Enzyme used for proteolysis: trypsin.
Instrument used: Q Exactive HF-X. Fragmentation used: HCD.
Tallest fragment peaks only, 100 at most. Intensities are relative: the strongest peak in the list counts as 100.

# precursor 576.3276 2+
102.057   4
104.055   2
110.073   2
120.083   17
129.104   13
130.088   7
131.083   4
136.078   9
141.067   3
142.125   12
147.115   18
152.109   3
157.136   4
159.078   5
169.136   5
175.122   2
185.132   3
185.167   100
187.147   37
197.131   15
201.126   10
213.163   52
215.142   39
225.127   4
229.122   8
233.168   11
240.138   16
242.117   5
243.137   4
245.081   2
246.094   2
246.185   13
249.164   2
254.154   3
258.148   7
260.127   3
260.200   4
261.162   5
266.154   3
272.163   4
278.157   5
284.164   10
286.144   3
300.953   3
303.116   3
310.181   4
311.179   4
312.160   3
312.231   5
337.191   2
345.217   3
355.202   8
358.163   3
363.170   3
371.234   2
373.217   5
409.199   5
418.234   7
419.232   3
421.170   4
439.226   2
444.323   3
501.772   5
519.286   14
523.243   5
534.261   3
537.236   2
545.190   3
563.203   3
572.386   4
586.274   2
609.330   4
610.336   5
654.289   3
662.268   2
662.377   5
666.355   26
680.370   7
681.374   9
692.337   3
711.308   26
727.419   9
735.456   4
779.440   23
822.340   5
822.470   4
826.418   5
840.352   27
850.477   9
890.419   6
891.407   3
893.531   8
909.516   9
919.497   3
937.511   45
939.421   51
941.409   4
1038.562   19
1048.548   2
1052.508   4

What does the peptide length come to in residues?
It contains 11 residues.

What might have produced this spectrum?
ITSALFTGDVK
Reliability: 0.99

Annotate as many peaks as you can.
147.115 y1, 246.185 y2, 418.234 y4, 519.286 y5, 666.355 y6, 779.440 y7, 850.477 y8, 937.511 y9, 1038.562 y10, 215.142 b2, 373.217 b4, 129.104 y1-H2O, 130.088 y1-NH3, 919.497 y9-H2O, 197.131 b2-H2O, 284.164 b3-H2O, 355.202 b4-H2O, 187.147 a2, 345.217 a4, 242.117 internal-TSA-H2O, 254.154 internal-SAL-H2O, 260.127 internal-TSA, 272.163 internal-SAL, 419.232 internal-SALF, 120.083 immonium F
Apparently also in the isolation window: VIVEGMNMMK (2+, m/z 576.29): 213.163 b2, 278.157 y2, 312.231 b3, 409.199 y3, 523.243 y4, 654.289 y5, 711.308 y6, 840.352 y7, 939.421 y8, 1052.508 y9